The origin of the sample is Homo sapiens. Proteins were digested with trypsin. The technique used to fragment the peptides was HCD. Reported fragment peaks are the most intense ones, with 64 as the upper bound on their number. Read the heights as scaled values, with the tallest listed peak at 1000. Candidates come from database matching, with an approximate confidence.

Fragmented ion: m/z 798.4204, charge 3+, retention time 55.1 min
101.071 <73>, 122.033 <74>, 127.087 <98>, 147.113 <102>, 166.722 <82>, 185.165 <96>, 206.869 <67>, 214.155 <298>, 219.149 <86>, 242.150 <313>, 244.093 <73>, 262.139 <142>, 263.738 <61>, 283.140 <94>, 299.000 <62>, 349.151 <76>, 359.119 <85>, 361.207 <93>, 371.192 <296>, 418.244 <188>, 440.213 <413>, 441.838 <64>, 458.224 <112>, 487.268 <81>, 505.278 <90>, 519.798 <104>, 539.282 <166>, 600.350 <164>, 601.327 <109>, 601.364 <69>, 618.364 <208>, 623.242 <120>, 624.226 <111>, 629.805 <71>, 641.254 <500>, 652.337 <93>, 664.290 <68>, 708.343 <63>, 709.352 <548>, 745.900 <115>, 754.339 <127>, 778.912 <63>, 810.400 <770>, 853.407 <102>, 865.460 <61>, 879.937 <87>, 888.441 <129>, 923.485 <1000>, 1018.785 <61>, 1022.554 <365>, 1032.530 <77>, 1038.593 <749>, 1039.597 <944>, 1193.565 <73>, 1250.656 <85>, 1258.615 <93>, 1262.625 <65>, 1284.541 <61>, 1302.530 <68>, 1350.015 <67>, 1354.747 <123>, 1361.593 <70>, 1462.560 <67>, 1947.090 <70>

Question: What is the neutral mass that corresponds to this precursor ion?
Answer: 2392.239 Da, where the mass equals 3 times (m/z − 1.00728).

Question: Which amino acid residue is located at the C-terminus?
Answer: Lysine [K].

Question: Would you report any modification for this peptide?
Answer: Yes: carbamylation on the N-terminus.

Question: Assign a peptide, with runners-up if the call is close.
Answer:
#1 [Carbamyl]-VFKSLPGQNEDLVLTGYQVDK, almost certain, 98%

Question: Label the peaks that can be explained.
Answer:
147.113: y1 +K
262.139: y2 +D
361.207: y3 +V
652.337: y5 +YQ
709.352: y6 +G
810.400: y7 +T
923.485: y8 +L
1022.554: y9 +V
1250.656: y11 +DL
888.441: y16^2+
418.244: b3 +[Carbamyl]-VFK
505.278: b4 +S
618.364: b5 +L
1258.615: b11
629.805: b11^2+
879.937: y16-NH3^2+
487.268: b4-H2O
600.350: b5-H2O
601.327: b5-NH3
283.140: PGQ internal
349.151: GYQ internal
359.119: NED internal
641.254: PGQNED internal
101.071: imm(Q)

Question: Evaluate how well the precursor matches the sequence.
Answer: Since the calculated m/z is 798.4164, the error works out to +5.0 ppm.